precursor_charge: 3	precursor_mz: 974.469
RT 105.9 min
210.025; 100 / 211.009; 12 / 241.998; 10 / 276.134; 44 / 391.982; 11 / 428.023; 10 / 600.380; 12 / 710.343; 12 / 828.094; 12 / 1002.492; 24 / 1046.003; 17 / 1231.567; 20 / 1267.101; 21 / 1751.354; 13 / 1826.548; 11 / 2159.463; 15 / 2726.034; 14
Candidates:
* FQIADQQSPLATSDGMGREELAHTYR (60%)
* anything else (40%)
Fragment assignments:
ion	m/z
y12++	710.343
y18++	1002.492
y19++ +S	1046.003
y22++ +DQQ	1231.567
y23++ +A	1267.101
b2 +FQ	276.134

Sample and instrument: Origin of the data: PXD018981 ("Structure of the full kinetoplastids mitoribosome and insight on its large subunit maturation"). The study's record names Leishmania tarentolae and Trypanosoma cruzi cruzi. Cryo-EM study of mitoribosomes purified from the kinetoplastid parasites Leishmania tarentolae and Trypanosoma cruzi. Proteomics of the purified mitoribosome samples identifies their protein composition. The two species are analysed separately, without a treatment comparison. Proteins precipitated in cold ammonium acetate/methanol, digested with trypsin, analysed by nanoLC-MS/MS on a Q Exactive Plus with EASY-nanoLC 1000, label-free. Digestion: trypsin.